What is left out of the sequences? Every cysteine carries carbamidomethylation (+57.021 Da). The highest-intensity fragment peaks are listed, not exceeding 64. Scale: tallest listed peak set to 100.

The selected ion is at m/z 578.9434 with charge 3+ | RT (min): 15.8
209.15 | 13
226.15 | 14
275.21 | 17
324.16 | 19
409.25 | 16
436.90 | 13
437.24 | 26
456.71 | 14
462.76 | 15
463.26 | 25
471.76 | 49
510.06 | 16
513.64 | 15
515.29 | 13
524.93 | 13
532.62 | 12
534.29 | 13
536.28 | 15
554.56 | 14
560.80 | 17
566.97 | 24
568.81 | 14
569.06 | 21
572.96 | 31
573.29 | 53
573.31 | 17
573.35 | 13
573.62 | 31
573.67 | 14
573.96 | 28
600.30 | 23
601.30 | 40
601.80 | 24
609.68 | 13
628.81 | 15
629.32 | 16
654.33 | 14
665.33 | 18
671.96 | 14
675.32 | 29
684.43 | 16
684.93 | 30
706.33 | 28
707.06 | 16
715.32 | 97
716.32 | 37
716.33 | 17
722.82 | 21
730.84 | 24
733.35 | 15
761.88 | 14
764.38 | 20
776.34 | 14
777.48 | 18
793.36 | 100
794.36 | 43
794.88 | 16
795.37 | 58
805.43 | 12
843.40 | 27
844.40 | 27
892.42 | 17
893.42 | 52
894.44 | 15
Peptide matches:
1. HADIYDKVSGDMQKQ (0.99)
Chemical formula: C73H115N21O26S
Precursor mass error: +2.4 ppm
Bonds covered: 11 of 14
Termini: one end was not made by the enzyme
Peak annotations: b2 209.15; y2 275.21; b3 324.16; a4 409.25; b4 437.24; b8 2+ 471.76; b9 2+ 515.29; y4 534.29; precursor-H2O 3+ 573.29; b5 600.30; b11 2+ 601.30; y6 706.33; b6 715.32; b6 isotope 716.32; b13 2+ 730.84; y7 793.36; y7 isotope 794.36; b14 2+ 795.37; b7 843.40; y8 892.42

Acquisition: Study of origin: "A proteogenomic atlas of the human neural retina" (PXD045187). Organism: Homo sapiens. Sample conditions: material: neural retina; clinical group: healthy (no visual impairment). The enzyme used for digestion was chymotrypsin. Instrument for these spectra: timsTOF Pro 2. Fragment masses are of low resolution, good to about 0.5 m/z.